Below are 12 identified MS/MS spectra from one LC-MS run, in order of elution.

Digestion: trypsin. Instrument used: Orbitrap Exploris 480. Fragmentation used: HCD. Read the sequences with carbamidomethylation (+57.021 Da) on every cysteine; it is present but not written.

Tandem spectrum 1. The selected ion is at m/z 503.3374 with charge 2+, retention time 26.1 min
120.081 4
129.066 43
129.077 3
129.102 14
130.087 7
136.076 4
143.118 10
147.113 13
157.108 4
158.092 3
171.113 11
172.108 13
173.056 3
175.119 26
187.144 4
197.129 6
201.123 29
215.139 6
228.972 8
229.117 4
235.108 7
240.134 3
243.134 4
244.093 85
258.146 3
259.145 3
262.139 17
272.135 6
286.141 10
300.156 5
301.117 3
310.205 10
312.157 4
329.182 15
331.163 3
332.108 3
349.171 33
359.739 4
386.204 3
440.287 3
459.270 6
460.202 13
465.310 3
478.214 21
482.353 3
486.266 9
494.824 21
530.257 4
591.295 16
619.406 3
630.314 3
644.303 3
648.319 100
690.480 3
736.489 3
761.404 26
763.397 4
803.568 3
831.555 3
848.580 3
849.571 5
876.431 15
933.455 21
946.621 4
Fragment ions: 175.12 (y1 +R), 736.49 (y6), 849.57 (y7 +L), 482.35 (b4), 619.41 (b5 +H), 310.21 (b5^2), 359.74 (b6^2 +V), 831.56 (b7 +L), 157.11 (y1-H2O), 158.09 (y1-NH3), 465.31 (b4-NH3), 803.57 (a7), 494.82 (precursor-NH3^2)
Candidate peptides:
1. RLLVHVLR [very likely, 90%]

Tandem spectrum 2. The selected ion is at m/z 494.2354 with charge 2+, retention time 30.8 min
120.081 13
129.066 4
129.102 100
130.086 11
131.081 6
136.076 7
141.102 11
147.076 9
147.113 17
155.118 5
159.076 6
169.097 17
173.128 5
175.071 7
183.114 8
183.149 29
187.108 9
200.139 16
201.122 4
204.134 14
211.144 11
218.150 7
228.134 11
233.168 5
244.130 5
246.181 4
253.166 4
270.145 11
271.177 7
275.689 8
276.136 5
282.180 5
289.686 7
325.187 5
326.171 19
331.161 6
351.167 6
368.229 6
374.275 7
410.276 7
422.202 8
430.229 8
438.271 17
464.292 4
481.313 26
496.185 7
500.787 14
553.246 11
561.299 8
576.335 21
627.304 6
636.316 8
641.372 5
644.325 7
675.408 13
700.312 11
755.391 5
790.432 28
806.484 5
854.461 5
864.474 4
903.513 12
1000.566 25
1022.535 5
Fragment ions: 204.13 (y2 +KG), 351.17 (y3 +M(+15.99)), 422.20 (y4 +A), 553.25 (y5 +M), 700.31 (y6 +F), 175.07 (b2 +SS), 187.11 (y2-NH3), 636.32 (y6-CH4SO), 270.15 (b3-H2O), 147.08 (a2), 120.08 (F immonium)
Candidate peptides:
1. SSLFMAM(+15.99)KG [very likely, 90%]
Likely interfering peptide: AKAPLPLDVSDKVK (3+), giving 147.11 (y1), 200.14 (b2), 246.18 (y2), 271.18 (b3), 368.23 (b4), 374.28 (y3), 481.31 (b5), 576.34 (y5), 790.43 (y7), 903.51 (y8), 1000.57 (y9)

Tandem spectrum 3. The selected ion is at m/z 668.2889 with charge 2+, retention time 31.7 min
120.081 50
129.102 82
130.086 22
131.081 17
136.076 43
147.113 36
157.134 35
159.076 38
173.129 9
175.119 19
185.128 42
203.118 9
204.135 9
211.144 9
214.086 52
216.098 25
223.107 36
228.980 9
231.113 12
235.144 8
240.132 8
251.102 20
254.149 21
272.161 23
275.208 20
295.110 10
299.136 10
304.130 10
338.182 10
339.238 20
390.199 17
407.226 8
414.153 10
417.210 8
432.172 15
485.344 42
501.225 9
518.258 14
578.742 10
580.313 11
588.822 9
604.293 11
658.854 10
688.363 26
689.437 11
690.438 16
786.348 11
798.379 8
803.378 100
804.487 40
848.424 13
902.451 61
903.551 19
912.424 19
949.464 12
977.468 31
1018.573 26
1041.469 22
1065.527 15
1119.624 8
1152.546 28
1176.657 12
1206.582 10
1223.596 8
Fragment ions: 175.12 (y1 +R), 338.18 (y2 +Y), 580.31 (y4 +EI), 798.38 (y6 +AM(+15.99)), 912.42 (y7 +N), 1041.47 (y8 +E), 295.11 (b2 +FM(+15.99)), 848.42 (y7-CH4SO), 977.47 (y8-CH4SO), 231.11 (b2-CH4SO), 120.08 (F immonium), 136.08 (Y immonium)
Candidate peptides:
1. FM(+15.99)ENAM(+15.99)EIYR [very likely, 90%]

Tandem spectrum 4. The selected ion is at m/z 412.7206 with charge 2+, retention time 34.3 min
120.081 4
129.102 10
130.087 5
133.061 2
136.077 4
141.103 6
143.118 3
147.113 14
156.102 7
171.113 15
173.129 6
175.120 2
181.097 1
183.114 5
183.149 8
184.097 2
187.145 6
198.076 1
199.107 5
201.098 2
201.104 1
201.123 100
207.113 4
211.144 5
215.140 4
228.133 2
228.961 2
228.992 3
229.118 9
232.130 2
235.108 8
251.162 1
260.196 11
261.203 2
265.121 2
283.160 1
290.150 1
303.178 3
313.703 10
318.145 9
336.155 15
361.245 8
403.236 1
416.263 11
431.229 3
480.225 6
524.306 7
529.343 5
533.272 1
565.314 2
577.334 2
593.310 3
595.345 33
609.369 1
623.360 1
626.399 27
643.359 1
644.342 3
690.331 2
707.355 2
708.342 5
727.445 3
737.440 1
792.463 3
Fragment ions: 232.13 (y2 +NV), 480.23 (b4), 593.31 (b5 +L), 707.36 (b6 +N), 643.36 (b6-CH4SO), 690.33 (b6-NH3), 565.31 (a5), 120.08 (F immonium)
Candidate peptides:
1. KFM(+15.99)GLNV [very likely, 90%]

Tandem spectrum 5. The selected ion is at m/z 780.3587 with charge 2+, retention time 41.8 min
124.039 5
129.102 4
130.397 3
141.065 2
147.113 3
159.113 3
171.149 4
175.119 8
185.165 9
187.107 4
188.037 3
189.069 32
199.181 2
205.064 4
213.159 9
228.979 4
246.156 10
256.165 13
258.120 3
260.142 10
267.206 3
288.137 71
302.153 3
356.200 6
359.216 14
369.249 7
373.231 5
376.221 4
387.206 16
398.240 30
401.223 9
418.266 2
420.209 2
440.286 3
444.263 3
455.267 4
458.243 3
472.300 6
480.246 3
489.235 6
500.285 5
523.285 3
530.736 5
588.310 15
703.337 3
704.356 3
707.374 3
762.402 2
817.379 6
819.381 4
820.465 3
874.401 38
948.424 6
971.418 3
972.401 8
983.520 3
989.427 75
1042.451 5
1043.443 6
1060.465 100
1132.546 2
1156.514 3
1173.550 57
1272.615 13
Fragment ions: 147.11 (y1 +K), 418.27 (y4 +SLA), 707.37 (y7 +M(+15.99)AA), 820.47 (y8 +I), 983.52 (y9 +Y), 205.06 (b2 +GM(+15.99)), 129.10 (y1-H2O), 141.07 (b2-CH4SO)
Candidate peptides:
1. GM(+15.99)ENEYIM(+15.99)AASLAK [very likely, 90%]

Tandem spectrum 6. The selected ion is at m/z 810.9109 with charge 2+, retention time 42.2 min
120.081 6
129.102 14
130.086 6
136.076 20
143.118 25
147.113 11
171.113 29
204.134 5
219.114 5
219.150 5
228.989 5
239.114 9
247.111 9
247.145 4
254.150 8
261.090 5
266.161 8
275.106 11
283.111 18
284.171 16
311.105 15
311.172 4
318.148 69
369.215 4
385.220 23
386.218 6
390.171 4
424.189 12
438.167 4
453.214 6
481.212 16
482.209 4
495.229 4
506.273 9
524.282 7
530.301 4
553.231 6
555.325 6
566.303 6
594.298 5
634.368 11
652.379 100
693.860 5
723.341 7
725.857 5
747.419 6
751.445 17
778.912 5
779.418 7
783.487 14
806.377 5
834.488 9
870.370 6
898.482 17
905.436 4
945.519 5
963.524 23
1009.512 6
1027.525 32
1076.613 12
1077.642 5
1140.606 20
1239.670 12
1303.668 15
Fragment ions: 147.11 (y1 +K), 284.17 (y2 +H), 385.22 (y3 +T), 555.33 (y5 +GI), 652.38 (y6 +P), 751.45 (y7 +V), 898.48 (y8 +M(+15.99)), 1027.53 (y9 +E), 1140.61 (y10 +L), 1303.67 (y11 +Y), 725.86 (y12^2 +M(+15.99)), 171.11 (b2 +AV), 318.15 (b3 +M(+15.99)), 481.21 (b4 +Y), 594.30 (b5 +L), 723.34 (b6 +E), 870.37 (b7 +M(+15.99)), 129.10 (y1-H2O), 130.09 (y1-NH3), 266.16 (y2-H2O), 634.37 (y6-H2O), 834.49 (y8-CH4SO), 963.52 (y9-CH4SO), 1009.51 (y9-H2O), 1076.61 (y10-CH4SO), 1239.67 (y11-CH4SO), 693.86 (y12-CH4SO^2), 254.15 (b3-CH4SO), 530.30 (b5-CH4SO), 806.38 (b7-CH4SO), 143.12 (a2), 453.21 (a4), 566.30 (a5), 778.91 (precursor-CH4SO^2), 219.11 (VM(+15.99)-CO internal), 239.11 (TH internal), 247.11 (VM(+15.99) internal), 283.11 (M(+15.99)Y-CO internal), 311.11 (M(+15.99)Y internal), 369.22 (PGIT internal), 390.17 (LEM(+15.99) internal), 424.19 (M(+15.99)YL internal), 506.27 (PGITH internal), 553.23 (M(+15.99)YLE internal), 136.08 (Y immonium), 779.42 (precursor-CH4SO^2 iso1)
Candidate peptides:
1. AVM(+15.99)YLEM(+15.99)VPGITHK [near certain, 99%]

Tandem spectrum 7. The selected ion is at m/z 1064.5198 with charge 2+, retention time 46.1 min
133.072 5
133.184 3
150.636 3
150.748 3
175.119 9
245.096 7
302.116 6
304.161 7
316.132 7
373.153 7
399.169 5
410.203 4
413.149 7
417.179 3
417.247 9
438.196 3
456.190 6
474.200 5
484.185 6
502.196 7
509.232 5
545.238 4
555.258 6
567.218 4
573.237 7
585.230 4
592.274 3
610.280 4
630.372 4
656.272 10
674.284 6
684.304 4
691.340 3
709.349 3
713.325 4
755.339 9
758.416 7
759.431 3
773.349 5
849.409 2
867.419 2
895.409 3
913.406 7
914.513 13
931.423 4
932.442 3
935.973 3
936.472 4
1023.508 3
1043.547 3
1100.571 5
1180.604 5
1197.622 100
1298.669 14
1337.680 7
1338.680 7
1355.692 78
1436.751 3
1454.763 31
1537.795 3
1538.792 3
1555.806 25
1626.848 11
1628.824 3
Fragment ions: 175.12 (y1 +R), 304.16 (y2 +E), 417.25 (y3 +I), 758.42 (y6 +QNV), 914.51 (y8 +GV), 1043.55 (y9 +E), 1100.57 (y10 +G), 1197.62 (y11 +P), 1298.67 (y12 +T), 1355.69 (y13 +G), 1454.76 (y14 +V), 1555.81 (y15 +T), 1626.85 (y16 +A), 935.97 (y18^2 +PM(+15.99)), 502.20 (b5), 573.24 (b6 +A), 674.28 (b7 +T), 773.35 (b8 +V), 931.42 (b10 +GT), 1180.60 (y11-NH3), 1337.68 (y13-H2O), 1436.75 (y14-H2O), 1537.80 (y15-H2O), 1538.79 (y15-NH3), 438.20 (b5-CH4SO), 484.19 (b5-H2O), 509.23 (b6-CH4SO), 610.28 (b7-CH4SO), 656.27 (b7-H2O), 709.35 (b8-CH4SO), 755.34 (b8-H2O), 867.42 (b10-CH4SO), 913.41 (b10-H2O), 474.20 (a5), 545.24 (a6), 245.10 (PM(+15.99) internal), 302.12 (GPM(+15.99) internal), 316.13 (PM(+15.99)A internal), 373.15 (GPM(+15.99)A internal), 417.18 (PM(+15.99)AT internal), 936.47 (y18^2 iso1), 1338.68 (y13-H2O iso1)
Candidate peptides:
1. AEGPM(+15.99)ATVGTPGEGVQNVIER [near certain, 99%]

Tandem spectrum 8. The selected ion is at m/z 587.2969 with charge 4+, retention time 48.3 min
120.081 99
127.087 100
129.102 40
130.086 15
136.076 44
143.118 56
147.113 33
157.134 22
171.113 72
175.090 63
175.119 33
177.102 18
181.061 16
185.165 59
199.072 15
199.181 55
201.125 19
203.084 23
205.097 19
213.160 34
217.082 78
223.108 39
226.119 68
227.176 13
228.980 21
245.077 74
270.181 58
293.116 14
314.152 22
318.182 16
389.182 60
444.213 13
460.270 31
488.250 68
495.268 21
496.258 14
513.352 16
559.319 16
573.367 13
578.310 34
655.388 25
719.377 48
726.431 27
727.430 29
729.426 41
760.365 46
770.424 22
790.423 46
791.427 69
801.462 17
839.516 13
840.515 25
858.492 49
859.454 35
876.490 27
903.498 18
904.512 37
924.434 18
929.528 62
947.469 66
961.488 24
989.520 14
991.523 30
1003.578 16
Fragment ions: 147.11 (y1 +K), 513.35 (y4 +LRP), 729.43 (y6 +SE), 876.49 (y7 +F), 991.52 (y8 +D), 203.08 (b2 +AM), 129.10 (y1-H2O), 130.09 (y1-NH3), 858.49 (y7-H2O), 488.25 (b10-H2O^2), 175.09 (a2), 120.08 (F immonium)
Candidate peptides:
1. AMALVHQQGGGTGFDFSELRPK [very likely, 90%]

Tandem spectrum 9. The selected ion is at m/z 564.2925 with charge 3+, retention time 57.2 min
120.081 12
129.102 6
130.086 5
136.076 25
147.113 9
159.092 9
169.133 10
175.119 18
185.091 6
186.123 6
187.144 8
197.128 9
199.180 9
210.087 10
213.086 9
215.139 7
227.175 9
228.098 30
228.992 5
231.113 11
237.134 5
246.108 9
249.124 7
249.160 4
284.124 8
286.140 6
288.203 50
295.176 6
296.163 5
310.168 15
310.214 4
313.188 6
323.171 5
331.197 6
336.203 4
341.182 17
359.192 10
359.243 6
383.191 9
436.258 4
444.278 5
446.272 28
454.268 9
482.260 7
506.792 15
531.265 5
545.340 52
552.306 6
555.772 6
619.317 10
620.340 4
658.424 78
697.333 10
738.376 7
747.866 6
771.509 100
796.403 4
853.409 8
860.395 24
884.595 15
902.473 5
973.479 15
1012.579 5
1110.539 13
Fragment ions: 175.12 (y1 +R), 288.20 (y2 +I), 697.33 (y5 +YMD), 860.40 (y6 +Y), 973.48 (y7 +I), 1110.54 (y8 +H), 555.77 (y8^2), 747.87 (y12^2), 796.40 (y13^2 +P), 531.27 (y13^3), 197.13 (b2 +VP), 383.19 (b4 +DA), 482.26 (b5 +V), 169.13 (a2), 454.27 (a5), 284.12 (PDA internal), 286.14 (DAV internal), 336.20 (VVH internal), 619.32 (PDAVVH internal), 136.08 (Y immonium)
Candidate peptides:
1. VPDAVVHIYYMDIR [near certain, 99%]

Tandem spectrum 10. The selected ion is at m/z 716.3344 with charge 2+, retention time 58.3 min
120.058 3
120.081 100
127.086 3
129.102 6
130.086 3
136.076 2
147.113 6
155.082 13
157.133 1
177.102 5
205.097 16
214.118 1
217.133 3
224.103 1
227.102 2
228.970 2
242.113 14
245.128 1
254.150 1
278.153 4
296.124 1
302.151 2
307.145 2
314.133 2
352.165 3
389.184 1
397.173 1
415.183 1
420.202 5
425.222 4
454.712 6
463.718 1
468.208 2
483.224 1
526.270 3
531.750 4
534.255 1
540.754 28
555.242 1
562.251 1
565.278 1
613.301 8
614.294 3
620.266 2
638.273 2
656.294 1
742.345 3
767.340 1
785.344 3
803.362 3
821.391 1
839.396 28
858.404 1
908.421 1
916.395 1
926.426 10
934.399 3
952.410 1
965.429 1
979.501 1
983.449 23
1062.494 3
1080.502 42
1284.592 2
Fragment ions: 147.11 (y1 +K), 278.15 (y2 +M), 425.22 (y3 +F), 526.27 (y4 +T), 613.30 (y5 +S), 742.35 (y6 +E), 839.40 (y7 +P), 420.20 (y7^2), 926.43 (y8 +S), 463.72 (y8^2), 983.45 (y9 +G), 1080.50 (y10 +P), 540.75 (y10^2), 614.29 (y11^2 +F), 1284.59 (y12 +G), 205.10 (b2 +FG), 352.17 (b3 +F), 129.10 (y1-H2O), 130.09 (y1-NH3), 821.39 (y7-H2O), 908.42 (y8-H2O), 454.71 (y8-H2O^2), 483.22 (y9-H2O^2), 1062.49 (y10-H2O), 531.75 (y10-H2O^2), 177.10 (a2), 127.09 (PG-CO internal), 155.08 (PG internal), 217.13 (FP-CO internal), 224.10 (PGS-H2O internal), 227.10 (PE internal), 242.11 (PGS internal), 245.13 (FP internal), 296.12 (SPE-H2O internal), 302.15 (GFP internal), 314.13 (SPE internal), 389.18 (FPGS internal), 415.18 (PEST internal), 468.21 (PGSPE internal), 555.24 (PGSPES internal), 562.25 (PESTF internal), 120.08 (F immonium)
Candidate peptides:
1. FGFPGSPESTFMK [near certain, 99%]

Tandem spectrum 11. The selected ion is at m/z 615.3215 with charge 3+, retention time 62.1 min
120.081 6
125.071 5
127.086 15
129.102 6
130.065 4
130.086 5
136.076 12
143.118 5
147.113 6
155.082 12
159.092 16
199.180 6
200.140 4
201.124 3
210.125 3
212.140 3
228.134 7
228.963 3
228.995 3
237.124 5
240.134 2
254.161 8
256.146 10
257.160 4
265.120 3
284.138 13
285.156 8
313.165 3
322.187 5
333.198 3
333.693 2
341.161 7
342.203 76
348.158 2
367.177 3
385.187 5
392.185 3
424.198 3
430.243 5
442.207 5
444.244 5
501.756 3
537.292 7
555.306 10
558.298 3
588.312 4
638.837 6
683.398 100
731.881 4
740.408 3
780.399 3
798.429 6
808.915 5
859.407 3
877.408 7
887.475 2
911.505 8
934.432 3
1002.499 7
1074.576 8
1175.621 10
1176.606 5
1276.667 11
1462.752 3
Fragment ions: 147.11 (y1 +K), 333.20 (y2 +W), 430.24 (y3 +P), 683.40 (y5 +PR), 342.20 (y5^2), 798.43 (y6 +D), 911.51 (y7 +I), 1074.58 (y8 +Y), 1175.62 (y9 +T), 588.31 (y9^2), 1276.67 (y10 +T), 638.84 (y10^2), 1462.75 (y11 +W), 731.88 (y11^2), 780.40 (y12^2 +P), 808.92 (y13^2 +G), 228.13 (b3 +GGI), 285.16 (b4 +G), 129.10 (y1-H2O), 130.09 (y1-NH3), 333.69 (y5-NH3^2), 210.13 (b3-H2O), 200.14 (a3), 257.16 (a4), 127.09 (GP-CO internal), 155.08 (GP internal), 237.12 (TY-CO internal), 254.16 (PR internal), 256.15 (PW-CO internal), 265.12 (TY internal), 284.14 (PW internal), 341.16 (GPW internal), 367.18 (PWT-H2O internal), 385.19 (PWT internal), 442.21 (GPWT internal), 537.29 (PRPW internal), 136.08 (Y immonium), 159.09 (W immonium)
Candidate peptides:
1. GGIGPWTTYIDPRPWK [near certain, 99%]

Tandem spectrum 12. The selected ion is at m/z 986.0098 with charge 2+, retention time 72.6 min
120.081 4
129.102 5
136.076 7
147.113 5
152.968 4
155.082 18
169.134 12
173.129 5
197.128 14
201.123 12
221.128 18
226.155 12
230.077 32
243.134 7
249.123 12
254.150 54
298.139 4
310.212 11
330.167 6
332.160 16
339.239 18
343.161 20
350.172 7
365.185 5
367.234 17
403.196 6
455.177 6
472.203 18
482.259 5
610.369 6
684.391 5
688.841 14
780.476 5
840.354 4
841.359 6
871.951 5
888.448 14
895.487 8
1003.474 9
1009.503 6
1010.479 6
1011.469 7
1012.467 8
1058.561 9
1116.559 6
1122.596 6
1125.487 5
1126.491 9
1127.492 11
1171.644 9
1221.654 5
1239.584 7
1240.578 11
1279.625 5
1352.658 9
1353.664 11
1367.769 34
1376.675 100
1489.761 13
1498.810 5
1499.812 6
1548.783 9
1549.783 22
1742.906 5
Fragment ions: 888.45 (y7), 1003.47 (y8 +D), 1116.56 (y9 +I), 1279.63 (y10 +Y), 1376.68 (y11 +P), 688.84 (y11^2), 1489.76 (y12 +I), 1742.91 (y15 +PGV), 871.95 (y15^2), 482.26 (b5), 365.19 (b4-H2O), 201.12 (a2), 254.15 (VPG internal), 310.21 (VIP internal), 367.23 (PGVI internal), 120.08 (F immonium), 136.08 (Y immonium)
Candidate peptides:
1. EVPGVIPYIDWAHTFAR [very likely, 90%]